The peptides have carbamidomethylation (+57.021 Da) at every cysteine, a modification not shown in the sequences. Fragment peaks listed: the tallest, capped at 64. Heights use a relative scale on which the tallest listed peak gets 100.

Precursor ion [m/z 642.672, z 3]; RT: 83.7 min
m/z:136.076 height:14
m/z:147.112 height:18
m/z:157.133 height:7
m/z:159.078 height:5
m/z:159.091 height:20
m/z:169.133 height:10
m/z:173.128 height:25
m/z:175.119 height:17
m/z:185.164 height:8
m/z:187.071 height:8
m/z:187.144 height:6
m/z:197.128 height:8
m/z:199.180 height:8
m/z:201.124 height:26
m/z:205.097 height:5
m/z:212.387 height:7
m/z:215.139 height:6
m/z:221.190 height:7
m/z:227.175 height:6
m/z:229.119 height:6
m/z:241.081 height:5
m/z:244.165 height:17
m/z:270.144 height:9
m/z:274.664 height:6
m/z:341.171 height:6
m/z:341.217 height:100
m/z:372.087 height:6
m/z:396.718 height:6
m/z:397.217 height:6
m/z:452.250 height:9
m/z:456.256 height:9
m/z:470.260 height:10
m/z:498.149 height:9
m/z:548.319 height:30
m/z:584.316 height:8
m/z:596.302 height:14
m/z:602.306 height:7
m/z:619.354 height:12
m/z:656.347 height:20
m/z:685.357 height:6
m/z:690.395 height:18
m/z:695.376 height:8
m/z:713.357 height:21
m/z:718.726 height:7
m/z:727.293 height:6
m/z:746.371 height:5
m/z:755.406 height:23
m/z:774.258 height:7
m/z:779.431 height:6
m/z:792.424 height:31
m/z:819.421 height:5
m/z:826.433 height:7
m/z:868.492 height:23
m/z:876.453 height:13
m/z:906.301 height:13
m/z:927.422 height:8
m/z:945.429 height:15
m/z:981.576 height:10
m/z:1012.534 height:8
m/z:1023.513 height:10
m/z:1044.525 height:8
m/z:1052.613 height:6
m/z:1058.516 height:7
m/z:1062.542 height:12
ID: VTSVGEDWAILVWEPPK (99%)
Mods: none
Formula: C91H136N20O26
Matched intensity: 45%
Organism: Mus musculus
Observed mass: 1924.994 Da
Residues the ladder does not order: V1-T2, S3-W8, V12-W13
Identified fragments: 147.112 -> y1 +K, 244.165 -> y2 +P, 341.217 -> y3 +P, 470.260 -> y4 +E, 755.406 -> y6 +VW, 868.492 -> y7 +L, 981.576 -> y8 +I, 1052.613 -> y9 +A, 201.124 -> b2 +VT, 945.429 -> b9, 1058.516 -> b10 +I, 452.250 -> y4-H2O, 270.144 -> b3-H2O, 927.422 -> b9-H2O, 173.128 -> a2, 159.078 -> int(GE-CO), 187.071 -> int(GE), 199.180 -> int(IL-CO), 227.175 -> int(IL), 159.091 -> imm W

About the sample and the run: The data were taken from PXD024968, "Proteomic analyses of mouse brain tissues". Derived from Mus musculus. Protein digestion was performed with trypsin. The instrument in this experiment was Q Exactive HF; ions were fragmented by HCD.